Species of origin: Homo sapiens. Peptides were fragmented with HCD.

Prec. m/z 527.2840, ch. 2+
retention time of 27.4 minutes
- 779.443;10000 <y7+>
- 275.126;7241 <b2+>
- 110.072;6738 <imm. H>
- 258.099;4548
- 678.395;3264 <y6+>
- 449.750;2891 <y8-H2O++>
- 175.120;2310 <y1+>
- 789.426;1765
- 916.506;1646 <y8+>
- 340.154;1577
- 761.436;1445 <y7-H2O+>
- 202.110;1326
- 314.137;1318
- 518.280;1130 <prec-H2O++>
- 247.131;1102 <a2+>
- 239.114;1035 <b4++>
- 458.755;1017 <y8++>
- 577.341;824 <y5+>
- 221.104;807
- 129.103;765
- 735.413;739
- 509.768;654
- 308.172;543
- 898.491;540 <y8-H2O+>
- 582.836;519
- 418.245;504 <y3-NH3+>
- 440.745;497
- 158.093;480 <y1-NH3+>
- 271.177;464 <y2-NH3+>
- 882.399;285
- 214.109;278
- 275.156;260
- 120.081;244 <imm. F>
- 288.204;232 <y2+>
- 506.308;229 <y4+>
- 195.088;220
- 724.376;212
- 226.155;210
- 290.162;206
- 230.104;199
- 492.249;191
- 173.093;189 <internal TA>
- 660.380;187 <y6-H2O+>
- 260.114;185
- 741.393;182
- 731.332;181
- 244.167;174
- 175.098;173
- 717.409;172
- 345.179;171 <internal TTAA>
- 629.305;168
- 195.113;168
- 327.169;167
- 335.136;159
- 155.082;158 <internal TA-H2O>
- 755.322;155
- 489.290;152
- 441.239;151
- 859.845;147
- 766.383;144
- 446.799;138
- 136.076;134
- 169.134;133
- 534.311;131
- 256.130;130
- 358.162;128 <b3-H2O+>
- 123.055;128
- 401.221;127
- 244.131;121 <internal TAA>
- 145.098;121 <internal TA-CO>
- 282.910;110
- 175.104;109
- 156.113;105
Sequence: HHTTAAFIR
Probability: 0.99
Mods: none
Precursor error: +1.8 ppm
Bond coverage: 7 of 8
From protein: 26S proteasome regulatory subunit 6B (PSMC4, P43686)
Precursor neutral mass: 1052.553 Da
Order not fixed by the main ion series: A6-F7